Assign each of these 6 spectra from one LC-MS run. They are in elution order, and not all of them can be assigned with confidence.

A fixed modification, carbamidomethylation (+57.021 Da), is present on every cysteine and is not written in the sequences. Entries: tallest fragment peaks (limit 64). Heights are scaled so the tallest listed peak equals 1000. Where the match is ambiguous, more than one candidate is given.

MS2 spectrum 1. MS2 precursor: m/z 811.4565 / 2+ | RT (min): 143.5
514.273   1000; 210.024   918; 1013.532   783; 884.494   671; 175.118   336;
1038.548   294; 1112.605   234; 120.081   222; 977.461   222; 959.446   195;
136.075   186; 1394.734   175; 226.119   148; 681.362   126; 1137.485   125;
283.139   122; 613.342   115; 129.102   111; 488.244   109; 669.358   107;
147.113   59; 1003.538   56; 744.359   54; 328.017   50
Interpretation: LLGPQVEGTLVPNGAR picked at isotope +1, confident, 99%
Modifications: none
Fragment matches: {"175.12": "y1", "514.27": "y5", "613.34": "y6", "884.49": "y9", "1013.53": "y10", "1112.61": "y11", "669.36": "y13 2+", "1394.73": "y14", "226.12": "int(PQ)", "283.14": "int(GPQ)"}

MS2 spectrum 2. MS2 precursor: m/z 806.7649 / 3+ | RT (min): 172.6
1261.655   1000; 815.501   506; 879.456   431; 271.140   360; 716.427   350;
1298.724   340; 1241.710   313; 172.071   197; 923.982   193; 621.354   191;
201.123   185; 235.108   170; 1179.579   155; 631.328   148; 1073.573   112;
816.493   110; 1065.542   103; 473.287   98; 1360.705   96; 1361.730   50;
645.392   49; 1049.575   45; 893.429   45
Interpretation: NGVSLVATSNIVPDGLYKDGLQR picked at isotope +2, fairly confident, 90%
Modifications: none
Fragment matches: {"473.29": "y4", "879.46": "y7", "1049.58": "y9", "1261.66": "y11", "631.33": "y11 2+", "1360.71": "y12", "923.98": "y17 2+", "1073.57": "y20 2+", "172.07": "b2", "271.14": "b3", "201.12": "int(SL)"}

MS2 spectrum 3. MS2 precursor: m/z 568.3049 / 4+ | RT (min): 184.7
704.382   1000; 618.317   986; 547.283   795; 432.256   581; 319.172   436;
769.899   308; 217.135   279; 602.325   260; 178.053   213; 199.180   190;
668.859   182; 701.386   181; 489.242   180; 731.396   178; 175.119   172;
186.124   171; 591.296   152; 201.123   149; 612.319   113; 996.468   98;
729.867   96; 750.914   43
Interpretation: ILGKPENREDALAMLADLSGR picked at isotope +1, fairly confident, 90%
Modifications: none
Fragment matches: {"175.12": "y1", "319.17": "y3", "432.26": "y4", "547.28": "y5", "618.32": "y6", "731.40": "y7", "612.32": "b11 2+", "668.86": "b12 2+", "704.38": "b13 2+", "769.90": "b14 2+", "199.18": "a2", "186.12": "int(GK)", "201.12": "int(LS)"}

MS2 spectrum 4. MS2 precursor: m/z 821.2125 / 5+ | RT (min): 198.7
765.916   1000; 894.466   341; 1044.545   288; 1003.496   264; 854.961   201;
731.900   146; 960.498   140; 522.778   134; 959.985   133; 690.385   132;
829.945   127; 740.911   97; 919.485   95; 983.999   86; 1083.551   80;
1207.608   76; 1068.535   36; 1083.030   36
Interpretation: VLHSFKEGPGTLITIDEEESMEQPIISGIAFNRDEAK picked at isotope +1, fairly confident, 90%
Modifications: none
Fragment matches: {"1207.61": "y11", "765.92": "y14 2+", "829.95": "y15 2+", "894.47": "y16 2+", "959.99": "y17 2+", "1003.50": "y18 2+", "1068.54": "y29 3+", "690.39": "b13 2+", "740.91": "b14 2+", "854.96": "b16 2+", "919.49": "b17 2+", "984.00": "b18 2+", "731.90": "b14-H2O 2+", "1083.03": "b20-H2O 2+"}

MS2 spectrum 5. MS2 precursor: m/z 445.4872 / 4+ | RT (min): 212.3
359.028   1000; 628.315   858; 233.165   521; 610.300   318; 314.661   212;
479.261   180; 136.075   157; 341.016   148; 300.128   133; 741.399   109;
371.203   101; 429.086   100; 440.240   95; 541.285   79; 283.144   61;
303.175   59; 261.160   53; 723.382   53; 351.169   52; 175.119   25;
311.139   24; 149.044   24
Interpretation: EGLSVLQYFISTHGAR picked at isotope +1, fairly confident, 90%
Modifications: none
Fragment matches: {"175.12": "y1", "303.18": "y3", "440.24": "y4", "541.29": "y5", "628.32": "y6", "314.66": "y6 2+", "741.40": "y7", "371.20": "y7 2+", "610.30": "y6-H2O", "723.38": "y7-H2O", "233.17": "int(FI-CO)", "261.16": "int(FI)", "283.14": "int(YF-CO)", "311.14": "int(YF)", "136.08": "immonium Y"}

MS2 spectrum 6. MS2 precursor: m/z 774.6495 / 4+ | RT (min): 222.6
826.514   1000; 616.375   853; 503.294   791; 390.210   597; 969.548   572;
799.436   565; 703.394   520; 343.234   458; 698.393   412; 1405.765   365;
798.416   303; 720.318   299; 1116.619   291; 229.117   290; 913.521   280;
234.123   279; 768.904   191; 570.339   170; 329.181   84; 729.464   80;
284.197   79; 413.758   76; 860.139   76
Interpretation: YEADQIPAGATLSQLMPDGHLTLTIDPVK picked at isotope +1, tentative, 60%
Fragment matches: {"343.23": "y3", "1405.77": "y13", "768.90": "y14 2+", "720.32": "b6", "329.18": "int(LSQ)"}

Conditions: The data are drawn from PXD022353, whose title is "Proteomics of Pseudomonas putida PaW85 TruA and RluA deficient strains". Derived from Pseudomonas putida KT2440. The sample: strain: PaW85 (KT2440 isogenic); material: whole cells; genotype: rluA deletion; medium: M9 glucose + casamino acids; time: mid-log phase. Proteolytic enzyme: trypsin. Instrument: LTQ Orbitrap XL.